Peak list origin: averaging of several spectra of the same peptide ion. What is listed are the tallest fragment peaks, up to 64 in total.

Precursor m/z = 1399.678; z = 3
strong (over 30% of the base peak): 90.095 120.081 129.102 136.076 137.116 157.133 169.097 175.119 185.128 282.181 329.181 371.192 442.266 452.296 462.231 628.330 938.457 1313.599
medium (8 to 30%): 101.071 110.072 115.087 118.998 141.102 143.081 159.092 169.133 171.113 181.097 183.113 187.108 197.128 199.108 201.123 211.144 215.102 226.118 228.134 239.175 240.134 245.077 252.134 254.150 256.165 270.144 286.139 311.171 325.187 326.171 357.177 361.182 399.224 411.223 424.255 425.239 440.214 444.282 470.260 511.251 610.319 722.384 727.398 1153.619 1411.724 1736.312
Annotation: y11+ 1313.60 | b2+ 185.13 | Imm-F 120.08 | y8+ 938.46 | b4+ 371.19 | b7+ 628.33 | a2+ 157.13 | y1+ 175.12 | y4+ 462.23 | Imm-Y 136.08 | a5+ 442.27 | y6+ 722.38 | internal AADV 357.18 | internal ADV 286.14 | y3++ 181.10 | b7-H2O+ 610.32 | b3+ 256.17 | y3+ 361.18 | b5+ 470.26 | internal GVP 254.15 | b8+ 727.40
Leading candidate: LAADVTGVPTLLVARTDADAADLITSDCDPYDSEFITGER
Match confidence: probable
Could also be: -
Formula: C180H286N46O67S
Monoisotopic mass: 4196.0107 Da
Explained intensity: 45%
Source protein: Isocitrate lyase (aceA, P0A9G6)
Protein positions: 218-257
Stretches of unproven order: L1-A2, T6-G7, P9-D29, P30-D32, S33-E34, F35-I36, G38-E39

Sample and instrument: Biological source: Escherichia coli. Fragmentation = HCD.